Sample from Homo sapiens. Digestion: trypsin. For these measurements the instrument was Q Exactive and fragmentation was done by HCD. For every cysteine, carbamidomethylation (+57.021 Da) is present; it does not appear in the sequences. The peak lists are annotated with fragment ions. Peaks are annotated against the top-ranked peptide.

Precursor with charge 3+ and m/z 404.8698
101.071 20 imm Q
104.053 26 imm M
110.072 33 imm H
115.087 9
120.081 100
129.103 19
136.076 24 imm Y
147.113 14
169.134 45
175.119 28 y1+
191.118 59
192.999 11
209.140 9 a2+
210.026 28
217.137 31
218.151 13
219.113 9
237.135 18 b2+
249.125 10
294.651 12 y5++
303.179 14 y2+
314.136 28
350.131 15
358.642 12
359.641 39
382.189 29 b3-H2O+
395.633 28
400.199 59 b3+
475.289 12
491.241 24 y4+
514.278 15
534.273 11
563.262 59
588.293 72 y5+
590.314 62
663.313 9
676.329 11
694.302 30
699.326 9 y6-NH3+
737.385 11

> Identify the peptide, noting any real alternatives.
HVYPQPGMQR (99%)

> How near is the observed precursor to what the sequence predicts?
The calculated value is m/z 404.8696, and the resulting error is +0.5 ppm.

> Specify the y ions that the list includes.
y1, y2, y4 and y5.

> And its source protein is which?
BAG family molecular chaperone regulator 3 (BAG3, O95817), residues 112 to 121.

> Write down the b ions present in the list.
b2 and b3.